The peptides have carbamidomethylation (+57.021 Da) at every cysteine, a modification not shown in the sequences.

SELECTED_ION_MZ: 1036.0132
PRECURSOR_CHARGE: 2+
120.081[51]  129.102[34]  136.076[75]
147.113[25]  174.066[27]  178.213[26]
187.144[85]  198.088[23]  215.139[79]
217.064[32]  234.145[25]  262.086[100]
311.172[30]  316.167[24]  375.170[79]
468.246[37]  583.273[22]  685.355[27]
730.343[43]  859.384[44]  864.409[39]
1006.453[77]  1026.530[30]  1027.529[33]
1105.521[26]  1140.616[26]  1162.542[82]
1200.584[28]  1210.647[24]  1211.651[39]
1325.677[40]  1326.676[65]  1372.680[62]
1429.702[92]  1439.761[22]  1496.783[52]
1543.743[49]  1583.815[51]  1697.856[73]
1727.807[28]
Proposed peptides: no peptide assigned
Measured neutral mass: 2070.012 Da

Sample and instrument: Biological source: Borreliella burgdorferi. Conditions of this sample: run type: fraction series; strain: B31-5A4; extract: total proteome, high pH reversed-phase fractionation; fraction: fraction 12.